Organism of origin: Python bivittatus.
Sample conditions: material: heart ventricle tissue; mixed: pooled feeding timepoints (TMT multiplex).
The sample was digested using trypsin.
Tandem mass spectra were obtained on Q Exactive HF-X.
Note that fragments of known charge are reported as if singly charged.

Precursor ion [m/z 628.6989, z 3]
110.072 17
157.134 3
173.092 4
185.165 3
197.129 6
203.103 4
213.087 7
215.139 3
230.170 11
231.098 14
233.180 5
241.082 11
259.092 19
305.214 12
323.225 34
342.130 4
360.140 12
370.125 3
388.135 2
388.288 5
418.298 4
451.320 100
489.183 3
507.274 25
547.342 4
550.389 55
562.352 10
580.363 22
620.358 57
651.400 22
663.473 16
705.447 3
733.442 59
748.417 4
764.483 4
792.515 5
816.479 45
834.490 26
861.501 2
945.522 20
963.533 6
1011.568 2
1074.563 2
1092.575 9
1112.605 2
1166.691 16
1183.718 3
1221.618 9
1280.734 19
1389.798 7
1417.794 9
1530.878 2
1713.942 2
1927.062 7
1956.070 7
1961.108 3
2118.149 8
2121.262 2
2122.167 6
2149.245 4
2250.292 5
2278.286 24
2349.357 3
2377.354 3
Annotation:
197.129 → int IT-H2O
203.103 → int TE-CO
213.087 → int TE-H2O
215.139 → int IT
231.098 → int TE
241.082 → int EE-H2O
259.092 → int EE
305.214 → intact tag
342.130 → int TEE-H2O
360.140 → int TEE
370.125 → int EEE-H2O
388.135 → int EEE
451.320 → y1
489.183 → int TEEE
507.274 → b2
550.389 → y2
620.358 → b3
663.473 → y3
705.447 → a4
733.442 → b4
792.515 → y4
816.479 → b5-H2O
834.490 → b5
945.522 → b6-H2O
963.533 → b6
1074.563 → b7-H2O
1092.575 → b7
1221.618 → b8
Rank 1: (tmtpro)-SDIITEEELVK(tmtpro)
Assignment confidence: near certain
Modifications: a TMTpro tag on the N-terminus and a TMTpro tag on K11
Calculated mass: 1883.0749 Da
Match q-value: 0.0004
Protein match: carbonyl reductase (NADPH) (LOC103066276, A0A9F2N6T7)
Protein positions: 159-169